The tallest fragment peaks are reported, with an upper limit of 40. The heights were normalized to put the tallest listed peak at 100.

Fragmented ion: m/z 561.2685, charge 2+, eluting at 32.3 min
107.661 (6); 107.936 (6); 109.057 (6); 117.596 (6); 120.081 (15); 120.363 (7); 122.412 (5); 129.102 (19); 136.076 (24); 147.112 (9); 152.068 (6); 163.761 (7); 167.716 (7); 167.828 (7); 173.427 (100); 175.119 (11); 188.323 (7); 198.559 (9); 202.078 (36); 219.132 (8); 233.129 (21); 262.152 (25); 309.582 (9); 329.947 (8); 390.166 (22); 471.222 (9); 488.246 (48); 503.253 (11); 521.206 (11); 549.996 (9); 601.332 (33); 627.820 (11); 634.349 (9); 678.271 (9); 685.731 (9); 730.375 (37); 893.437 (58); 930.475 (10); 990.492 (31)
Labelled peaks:
136.076 → immonium Y
175.119 → y1+
262.152 → y2+
390.166 → int(PYE)
471.222 → y4-NH3+
488.246 → y4+
503.253 → int(PYEI)
521.206 → b4+
601.332 → y5+
730.375 → y6+
893.437 → y7+
990.492 → y8+
Peptide: MPYEIPESR (confidence 0.99)
Mods: none
Calculated monoisotopic mass: 1120.5223 Da
Precursor error: +0.1 ppm
Explained intensity: 47%
Cleavages seen: 7 of 8
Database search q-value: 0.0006
From protein: Titin isoform X1 (ttn.2, A0A1S3PNJ9)
Protein positions: 30422-30430
Organism: Salmo salar

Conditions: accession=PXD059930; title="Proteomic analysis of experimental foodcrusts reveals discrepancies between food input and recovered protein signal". Protease used: trypsin. Spectra from Orbitrap Fusion, fragmentation method HCD.